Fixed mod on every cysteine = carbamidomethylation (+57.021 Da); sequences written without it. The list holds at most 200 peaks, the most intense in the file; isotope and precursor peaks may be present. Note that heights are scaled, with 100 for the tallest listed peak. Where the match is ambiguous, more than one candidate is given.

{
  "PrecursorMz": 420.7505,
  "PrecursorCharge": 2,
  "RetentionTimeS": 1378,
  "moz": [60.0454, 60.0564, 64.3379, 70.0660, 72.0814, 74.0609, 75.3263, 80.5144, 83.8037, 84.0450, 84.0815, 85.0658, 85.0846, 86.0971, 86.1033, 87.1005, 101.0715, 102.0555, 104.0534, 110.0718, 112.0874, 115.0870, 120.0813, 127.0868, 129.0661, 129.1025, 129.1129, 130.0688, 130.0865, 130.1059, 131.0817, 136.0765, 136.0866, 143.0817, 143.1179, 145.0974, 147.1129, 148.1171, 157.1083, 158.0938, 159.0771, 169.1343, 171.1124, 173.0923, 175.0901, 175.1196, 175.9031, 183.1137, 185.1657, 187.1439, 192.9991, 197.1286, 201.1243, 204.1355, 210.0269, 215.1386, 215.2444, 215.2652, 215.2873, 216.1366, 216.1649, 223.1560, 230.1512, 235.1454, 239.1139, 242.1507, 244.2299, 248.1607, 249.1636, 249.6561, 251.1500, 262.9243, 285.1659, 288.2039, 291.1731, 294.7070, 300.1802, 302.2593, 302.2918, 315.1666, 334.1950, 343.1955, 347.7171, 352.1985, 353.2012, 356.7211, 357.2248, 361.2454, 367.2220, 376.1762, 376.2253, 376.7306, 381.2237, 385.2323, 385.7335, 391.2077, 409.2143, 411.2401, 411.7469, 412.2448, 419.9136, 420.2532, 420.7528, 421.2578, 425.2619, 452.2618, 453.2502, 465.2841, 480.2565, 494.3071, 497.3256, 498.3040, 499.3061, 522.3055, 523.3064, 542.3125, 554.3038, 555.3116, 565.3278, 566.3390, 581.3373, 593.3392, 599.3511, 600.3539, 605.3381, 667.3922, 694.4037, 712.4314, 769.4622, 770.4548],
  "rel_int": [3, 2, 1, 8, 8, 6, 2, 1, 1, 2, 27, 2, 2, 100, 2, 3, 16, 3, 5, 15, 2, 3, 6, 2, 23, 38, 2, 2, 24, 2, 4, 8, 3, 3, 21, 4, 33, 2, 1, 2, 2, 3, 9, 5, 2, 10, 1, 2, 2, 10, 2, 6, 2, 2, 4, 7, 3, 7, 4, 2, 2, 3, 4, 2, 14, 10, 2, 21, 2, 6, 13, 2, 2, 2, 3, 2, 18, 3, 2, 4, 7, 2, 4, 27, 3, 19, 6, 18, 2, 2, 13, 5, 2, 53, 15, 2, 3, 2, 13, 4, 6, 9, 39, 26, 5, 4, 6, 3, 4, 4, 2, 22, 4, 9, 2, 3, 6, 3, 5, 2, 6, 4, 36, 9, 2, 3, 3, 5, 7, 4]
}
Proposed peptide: AGLTHLTK (prob. 99%)
Mods: none; Precursor error: -0.1 ppm; Intensity explained: 76%; Backbone bonds with an ion: 7 of 7; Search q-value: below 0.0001
Labelled peaks: 147.1129: y1; 248.1607: y2; 361.2454: y3; 498.3040: y4; 249.6561: y4^2; 599.3511: y5; 300.1802: y5^2; 712.4314: y6; 356.7211: y6^2; 769.4622: y7; 385.2323: y7^2; 129.0661: b2; 242.1507: b3; 343.1955: b4; 480.2565: b5; 593.3392: b6; 129.1025: y1-18; 130.0865: y1-17; 230.1512: y2-18; 581.3373: y5-18; 291.1731: y5-18^2; 347.7171: y6-18^2; 376.2253: y7-18^2; 101.0715: a2; 452.2618: a5; 411.7469: parent-18^2; 420.7528: parent^2; 143.1179: int(GL-28); 171.1124: int(GL); 187.1439: int(LT-28); 197.1286: int(LT-18); 215.1386: int(LT); 223.1560: int(HL-28); 239.1139: int(TH); 251.1500: int(HL); 352.1985: int(LTH); 465.2841: int(LTHL); 74.0609: imm(T); 84.0815: imm(K-17); 86.0971: imm(L/I); 110.0718: imm(H); 85.0846: imm(K-17)+i; 87.1005: imm(L/I)+i; 130.0688: b2+i; 148.1171: y1+i; 249.1636: y2+i; 353.2012: int(LTH)+i; 357.2248: y6^2+i; 376.7306: y7-18^2+i; 385.7335: y7^2+i; 412.2448: parent-18^2+i; 421.2578: parent^2+i; 499.3061: y4+i; 600.3539: y5+i

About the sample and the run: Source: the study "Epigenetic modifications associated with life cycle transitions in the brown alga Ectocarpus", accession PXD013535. Taxonomy: Ectocarpus siliculosus. Recorded for this sample: strain: Ec32; material: histones from isolated nuclei; extract: acid-extracted histones, SDS-PAGE gel band, protease digest. Digestion of the proteins employed trypsin. Note that the data were acquired on Q Exactive HF-X with HCD fragmentation.